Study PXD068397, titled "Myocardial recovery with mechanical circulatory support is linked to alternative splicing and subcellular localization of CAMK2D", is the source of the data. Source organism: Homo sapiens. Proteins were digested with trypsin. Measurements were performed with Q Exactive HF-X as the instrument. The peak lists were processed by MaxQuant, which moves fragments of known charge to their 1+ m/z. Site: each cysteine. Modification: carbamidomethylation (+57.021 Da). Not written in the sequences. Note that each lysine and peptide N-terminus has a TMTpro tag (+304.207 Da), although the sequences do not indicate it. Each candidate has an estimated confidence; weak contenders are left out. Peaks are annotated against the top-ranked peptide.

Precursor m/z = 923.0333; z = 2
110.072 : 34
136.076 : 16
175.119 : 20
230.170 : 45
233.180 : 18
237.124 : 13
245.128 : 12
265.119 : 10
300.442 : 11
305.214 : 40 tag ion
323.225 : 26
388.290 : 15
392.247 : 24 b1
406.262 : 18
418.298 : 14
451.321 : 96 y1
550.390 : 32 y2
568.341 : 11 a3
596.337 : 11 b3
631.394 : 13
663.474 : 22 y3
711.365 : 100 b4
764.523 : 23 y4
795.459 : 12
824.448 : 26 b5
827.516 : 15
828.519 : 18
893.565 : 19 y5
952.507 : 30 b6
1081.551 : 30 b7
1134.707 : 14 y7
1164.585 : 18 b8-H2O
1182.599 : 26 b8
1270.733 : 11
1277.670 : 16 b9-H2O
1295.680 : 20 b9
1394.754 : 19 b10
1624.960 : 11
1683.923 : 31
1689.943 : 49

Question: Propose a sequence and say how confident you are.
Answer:
1) SGFDLQETLVK	99%